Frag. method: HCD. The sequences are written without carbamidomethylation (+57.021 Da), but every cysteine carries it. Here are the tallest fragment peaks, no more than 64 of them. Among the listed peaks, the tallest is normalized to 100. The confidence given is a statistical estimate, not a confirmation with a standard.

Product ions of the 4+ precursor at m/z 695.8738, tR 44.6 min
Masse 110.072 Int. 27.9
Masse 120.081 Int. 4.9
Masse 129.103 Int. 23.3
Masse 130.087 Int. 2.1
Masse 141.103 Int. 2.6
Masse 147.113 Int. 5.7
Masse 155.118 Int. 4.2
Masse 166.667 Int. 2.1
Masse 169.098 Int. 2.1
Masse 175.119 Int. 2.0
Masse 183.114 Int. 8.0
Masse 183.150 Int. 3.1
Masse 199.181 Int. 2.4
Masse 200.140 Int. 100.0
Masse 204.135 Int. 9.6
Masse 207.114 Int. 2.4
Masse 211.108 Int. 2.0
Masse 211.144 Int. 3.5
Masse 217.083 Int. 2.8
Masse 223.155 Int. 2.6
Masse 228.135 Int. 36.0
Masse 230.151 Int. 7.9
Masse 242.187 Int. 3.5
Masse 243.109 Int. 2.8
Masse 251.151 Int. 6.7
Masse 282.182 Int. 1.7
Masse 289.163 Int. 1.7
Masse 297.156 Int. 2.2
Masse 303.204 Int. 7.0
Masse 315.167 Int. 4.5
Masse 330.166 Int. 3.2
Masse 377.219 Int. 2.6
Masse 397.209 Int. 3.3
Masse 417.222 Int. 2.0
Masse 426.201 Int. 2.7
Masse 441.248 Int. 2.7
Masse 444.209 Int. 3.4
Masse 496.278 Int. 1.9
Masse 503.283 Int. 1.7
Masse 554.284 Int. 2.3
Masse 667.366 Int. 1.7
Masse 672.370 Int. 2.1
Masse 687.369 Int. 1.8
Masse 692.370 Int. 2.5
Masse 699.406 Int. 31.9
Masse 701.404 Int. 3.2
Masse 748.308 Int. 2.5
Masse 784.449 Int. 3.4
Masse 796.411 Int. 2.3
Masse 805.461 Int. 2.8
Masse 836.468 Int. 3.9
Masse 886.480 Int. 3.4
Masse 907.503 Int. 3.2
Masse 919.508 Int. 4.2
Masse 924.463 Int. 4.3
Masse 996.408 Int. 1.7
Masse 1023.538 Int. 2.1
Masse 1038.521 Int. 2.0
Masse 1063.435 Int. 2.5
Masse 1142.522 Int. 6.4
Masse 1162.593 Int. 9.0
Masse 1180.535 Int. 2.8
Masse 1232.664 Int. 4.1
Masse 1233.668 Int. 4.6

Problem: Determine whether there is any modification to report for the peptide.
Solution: The answer is no.

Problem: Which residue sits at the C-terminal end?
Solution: Lysine (K).

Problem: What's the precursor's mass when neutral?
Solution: 2779.466 Da, obtained as 4 × (m/z − 1.00728).

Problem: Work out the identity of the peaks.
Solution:
- 147.113: y1
- 204.135: y2
- 303.204: y3
- 503.283: y5
- 699.406: y7
- 836.468: y8
- 907.503: y9
- 1232.664: y12
- 667.366: y13^2
- 1233.668: y23^2
- 228.135: b2
- 315.167: b3
- 444.209: b4
- 919.508: b8
- 129.103: y1-H2O
- 130.087: y1-NH3
- 211.108: b2-NH3
- 297.156: b3-H2O
- 426.201: b4-H2O
- 200.140: a2
- 217.083: internal SE
- 223.155: internal HI-CO
- 242.187: internal LK
- 251.151: internal HI
- 330.166: internal LSE
- 397.209: internal PDLA
- 496.278: internal PVAEV
- 110.072: immonium H
- 120.081: immonium F

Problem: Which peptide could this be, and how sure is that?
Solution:
  NLSELKPHINGPFTPDLAHPVAEVGK (very strong)

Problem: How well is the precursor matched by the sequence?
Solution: By calculation the m/z is 695.8737, which means an error of +0.1 ppm.

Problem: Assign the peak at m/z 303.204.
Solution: The signal at m/z 303.204 corresponds to y3, namely the last 3 residues (VGK), charge 1+.